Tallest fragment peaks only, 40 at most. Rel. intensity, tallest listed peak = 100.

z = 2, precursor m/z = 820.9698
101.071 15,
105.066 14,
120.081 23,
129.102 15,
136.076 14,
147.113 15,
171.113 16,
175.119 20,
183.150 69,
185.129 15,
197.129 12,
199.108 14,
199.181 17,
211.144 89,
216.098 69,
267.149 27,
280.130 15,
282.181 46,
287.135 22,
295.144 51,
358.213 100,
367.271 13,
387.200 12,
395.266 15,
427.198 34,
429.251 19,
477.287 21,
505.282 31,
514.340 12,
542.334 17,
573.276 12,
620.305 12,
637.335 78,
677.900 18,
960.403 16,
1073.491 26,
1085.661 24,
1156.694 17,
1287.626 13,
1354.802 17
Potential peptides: {"SQAPTAGSVDLAGILLK": "75%", "something unlisted": "25%"}
Observed mass: 1639.925 Da
Labelled peaks:
147.113,y1 +K
1085.661,y11
1156.694,y12 +A
1354.802,y14 +PT
677.900,y14 2+
216.098,b2 +SQ
287.135,b3 +A
129.102,y1-H2O
101.071,Q immonium

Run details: The proteins had been digested by trypsin. Instrument of acquisition: Q Exactive.